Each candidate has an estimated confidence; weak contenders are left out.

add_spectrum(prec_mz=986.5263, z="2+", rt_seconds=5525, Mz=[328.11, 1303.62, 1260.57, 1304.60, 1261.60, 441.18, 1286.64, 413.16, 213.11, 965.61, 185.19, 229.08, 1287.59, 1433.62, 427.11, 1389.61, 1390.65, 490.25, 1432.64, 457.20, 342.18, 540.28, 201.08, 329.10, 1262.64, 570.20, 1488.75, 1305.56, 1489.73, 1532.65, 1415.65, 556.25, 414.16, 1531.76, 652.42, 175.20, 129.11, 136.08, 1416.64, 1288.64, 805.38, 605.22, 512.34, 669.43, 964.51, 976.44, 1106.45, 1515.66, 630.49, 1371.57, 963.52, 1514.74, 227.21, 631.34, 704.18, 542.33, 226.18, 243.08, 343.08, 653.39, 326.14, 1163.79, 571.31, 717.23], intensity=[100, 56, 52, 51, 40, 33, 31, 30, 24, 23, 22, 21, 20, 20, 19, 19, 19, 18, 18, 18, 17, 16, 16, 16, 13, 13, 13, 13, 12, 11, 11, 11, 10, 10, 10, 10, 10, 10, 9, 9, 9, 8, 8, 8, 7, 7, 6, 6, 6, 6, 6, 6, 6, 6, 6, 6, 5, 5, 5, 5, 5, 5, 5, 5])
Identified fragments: {"175.20": "y1 +R", "490.25": "y4 +ALM", "605.22": "y5 +D", "704.18": "y6 +V", "805.38": "y7 +T", "976.44": "y8 +K[+43.0058]", "1303.62": "y11 +PTE", "652.42": "y11++", "1432.64": "y12 +E", "1531.76": "y13 +V", "213.11": "b2 +LV", "328.11": "b3 +D", "441.18": "b4 +I", "540.28": "b5 +V", "669.43": "b6 +E", "1415.65": "y12-NH3", "1514.74": "y13-NH3", "185.19": "a2", "413.16": "a4", "512.34": "a5", "1304.60": "y11 isotope", "1416.64": "y12-NH3 isotope", "1433.62": "y12 isotope", "1515.66": "y13-NH3 isotope", "1532.65": "y13 isotope"}
Possible peptides:
1. LVDIVEPTEK[+43.0058]TVDALMR: fairly confident, 90%
Formula: C85H146N22O29S
Intensity explained: 50%
Bonds covered: 11 of 16
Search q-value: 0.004
Measured neutral mass: 1971.038 Da
Order not fixed by the main ion series: L1-V2, P7-E9, A14-M16

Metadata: The protein sample was treated with trypsin for digestion. Peptides were fragmented with HCD and the spectra were recorded on Orbitrap Fusion. Fragment masses are of low resolution, good to about 0.5 m/z.